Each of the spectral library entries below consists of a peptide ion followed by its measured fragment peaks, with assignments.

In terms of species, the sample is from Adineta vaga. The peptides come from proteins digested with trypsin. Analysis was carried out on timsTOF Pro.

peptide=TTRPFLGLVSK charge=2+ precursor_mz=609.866
[
	[234.133] 1.1
	[234.144] 3.5 (y2)
	[333.216] 2.1 (y3)
	[443.765] 2.1 (b8^2)
	[501.304] 1.4
	[503.322] 3.9 (y5)
	[528.314] 1.4
	[575.328] 2.1 (a5)
	[587.850] 1.1
	[588.353] 1.1
	[603.326] 3.4 (b5)
	[688.419] 3.1 (a6)
	[716.407] 2.5 (b6)
	[730.414] 1.1
	[745.440] 1.8 (a7)
	[770.486] 1.0
	[773.432] 20.1 (b7)
	[814.490] 1.2
	[842.522] 1.0 (y8-H2O)
	[858.522] 10.1 (a8)
	[860.525] 5.1 (y8)
	[869.475] 1.0 (b8-NH3)
	[886.516] 28.3 (b8)
	[941.559] 1.3
	[957.591] 13.5 (a9)
	[985.581] 18.8 (b9)
	[999.597] 2.3 (y9-NH3)
	[1044.623] 1.2 (a10)
	[1072.614] 2.6 (b10)
	[1089.630] 3.2
	[1200.715] 7.1
	[1217.664] 2.4
	[1218.724] 100.0 (p)
	[1221.685] 1.3
	[3045.163] 1.9
	[3047.807] 35.5
	[4261.656] 2.6
	[4272.392] 1.1
	[4871.663] 1.6
	[5000.000] 2.7
]
Est. probability: 99%

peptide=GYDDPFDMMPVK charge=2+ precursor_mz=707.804
[
	[221.092] 2.4 (b2)
	[279.099] 2.2 (YD internal)
	[336.120] 4.6 (b3)
	[343.236] 18.6 (y3)
	[360.152] 9.7
	[394.124] 1.9 (YDD internal)
	[394.134] 2.5
	[405.139] 1.8
	[406.141] 2.0
	[412.229] 1.7
	[433.137] 1.8 (b4-H2O)
	[451.149] 13.7 (b4)
	[474.276] 8.6 (y4)
	[491.196] 4.9 (PFDM internal)
	[538.273] 1.8
	[540.753] 4.5
	[548.198] 1.6 (b5)
	[605.316] 13.3 (y5)
	[605.343] 1.8
	[622.246] 3.9
	[624.221] 1.4
	[643.294] 1.9
	[645.261] 4.1
	[648.253] 1.9
	[661.847] 2.3
	[667.269] 1.4
	[679.374] 1.9
	[684.326] 1.9
	[685.799] 1.8
	[697.058] 1.8
	[698.796] 7.1 (p-H2O^2)
	[720.341] 17.1 (y6)
	[721.248] 4.4
	[737.267] 3.5
	[769.343] 1.5
	[770.394] 1.6
	[774.270] 1.8
	[792.268] 2.0
	[792.291] 2.8 (b7-H2O)
	[810.297] 1.8 (b7)
	[837.951] 1.9
	[852.289] 2.5
	[867.374] 1.5
	[867.414] 13.7 (y7)
	[868.465] 1.6
	[879.435] 2.6
	[922.500] 1.9
	[923.322] 2.4 (b8-H2O)
	[941.323] 2.2 (b8)
	[943.339] 2.3
	[964.464] 100.0 (y8)
	[965.436] 1.6
	[1072.373] 5.8 (b9)
	[1079.492] 21.8 (y9)
	[1080.465] 1.7
	[1194.516] 28.8 (y10)
	[1352.627] 1.4
	[1414.716] 3.8
	[1695.865] 3.3
	[1846.002] 2.9
	[2120.151] 3.3
	[3539.285] 2.0
	[4954.611] 2.3
	[5000.000] 5.1
]
Est. probability: 99%